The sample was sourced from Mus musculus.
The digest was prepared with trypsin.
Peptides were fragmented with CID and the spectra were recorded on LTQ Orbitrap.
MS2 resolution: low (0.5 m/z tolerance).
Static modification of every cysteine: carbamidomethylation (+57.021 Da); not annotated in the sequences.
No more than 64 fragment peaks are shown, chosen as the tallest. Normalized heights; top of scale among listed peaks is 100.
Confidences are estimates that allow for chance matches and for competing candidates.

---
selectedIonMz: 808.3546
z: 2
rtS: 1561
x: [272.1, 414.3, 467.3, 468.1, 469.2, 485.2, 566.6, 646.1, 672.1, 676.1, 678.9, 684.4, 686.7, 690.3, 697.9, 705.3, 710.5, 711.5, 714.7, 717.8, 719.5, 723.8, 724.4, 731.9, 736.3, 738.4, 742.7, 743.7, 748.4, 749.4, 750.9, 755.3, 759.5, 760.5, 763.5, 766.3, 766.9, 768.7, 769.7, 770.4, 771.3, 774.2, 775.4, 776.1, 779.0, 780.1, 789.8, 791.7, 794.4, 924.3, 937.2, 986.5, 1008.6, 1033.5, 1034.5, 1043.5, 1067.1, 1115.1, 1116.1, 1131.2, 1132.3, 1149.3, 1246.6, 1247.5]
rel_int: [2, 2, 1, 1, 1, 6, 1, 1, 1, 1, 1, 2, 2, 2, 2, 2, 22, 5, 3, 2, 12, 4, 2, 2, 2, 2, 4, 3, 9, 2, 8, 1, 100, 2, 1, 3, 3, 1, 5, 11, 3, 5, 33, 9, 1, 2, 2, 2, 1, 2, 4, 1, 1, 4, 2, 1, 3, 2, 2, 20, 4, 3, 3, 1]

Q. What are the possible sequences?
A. VKQEPPS[+79.9663]PPHS[+79.9663]PR
Reliability: 0.99

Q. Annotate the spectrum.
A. prec-H3PO4^2 = 759.5 | y9 = 1131.2 | y6 = 770.4 | b7-H3PO4 = 748.4 | b4 = 485.2 | y9-H3PO4 = 1033.5 | y9+i = 1132.3 | y7 = 937.2 | y6+i = 771.3 | b11-H3PO4 = 1246.6 | b7-H3PO4+i = 749.4 | y2 = 272.1 | y9-H3PO4+i = 1034.5 | b11-H3PO4+i = 1247.5